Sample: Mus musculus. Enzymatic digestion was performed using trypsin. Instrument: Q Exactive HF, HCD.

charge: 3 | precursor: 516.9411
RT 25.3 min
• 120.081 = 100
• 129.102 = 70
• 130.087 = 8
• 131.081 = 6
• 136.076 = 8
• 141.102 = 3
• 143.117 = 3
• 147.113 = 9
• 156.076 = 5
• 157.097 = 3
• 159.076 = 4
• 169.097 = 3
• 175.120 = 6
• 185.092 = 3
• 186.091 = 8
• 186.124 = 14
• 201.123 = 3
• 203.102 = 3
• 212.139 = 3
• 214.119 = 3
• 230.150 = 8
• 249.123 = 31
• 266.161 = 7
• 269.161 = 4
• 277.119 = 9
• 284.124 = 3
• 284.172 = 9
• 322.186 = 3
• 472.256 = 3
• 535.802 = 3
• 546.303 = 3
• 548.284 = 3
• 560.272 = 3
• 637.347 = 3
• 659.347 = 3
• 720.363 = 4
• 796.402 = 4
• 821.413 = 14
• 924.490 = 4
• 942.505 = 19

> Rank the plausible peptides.
1. FETTKPGELYVHK (confidence 99%)

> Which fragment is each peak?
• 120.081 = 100 F immonium
• 129.102 = 70 y1-H2O
• 130.087 = 8 y1-NH3
• 131.081 = 6 n/a
• 136.076 = 8 Y immonium
• 141.102 = 3 n/a
• 143.117 = 3 n/a
• 147.113 = 9 y1
• 156.076 = 5 n/a
• 157.097 = 3 n/a
• 159.076 = 4 n/a
• 169.097 = 3 n/a
• 175.120 = 6 n/a
• 185.092 = 3 int. TT-H2O
• 186.091 = 8 n/a
• 186.124 = 14 n/a
• 201.123 = 3 n/a
• 203.102 = 3 int. TT
• 212.139 = 3 int. TK-H2O
• 214.119 = 3 n/a
• 230.150 = 8 int. TK
• 249.123 = 31 a2
• 266.161 = 7 y2-H2O
• 269.161 = 4 n/a
• 277.119 = 9 b2
• 284.124 = 3 int. PGE
• 284.172 = 9 y2
• 322.186 = 3 n/a
• 472.256 = 3 n/a
• 535.802 = 3 y9++
• 546.303 = 3 y4
• 548.284 = 3 n/a
• 560.272 = 3 int. PGELY
• 637.347 = 3 n/a
• 659.347 = 3 n/a
• 720.363 = 4 n/a
• 796.402 = 4 n/a
• 821.413 = 14 n/a
• 924.490 = 4 y8-H2O
• 942.505 = 19 y8

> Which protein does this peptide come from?
NAD(P) transhydrogenase, mitochondrial (Nnt, Q61941), residues 354 to 366.

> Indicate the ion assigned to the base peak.
That peak, m/z 120.081, is F immonium: the immonium ion of phenylalanine.

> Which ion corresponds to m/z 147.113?
m/z 147.113 is labelled y1, which refers to the last residue (K), charge 1+.

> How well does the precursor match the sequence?
Against the calculated m/z of 516.9401, the error is +2.0 ppm.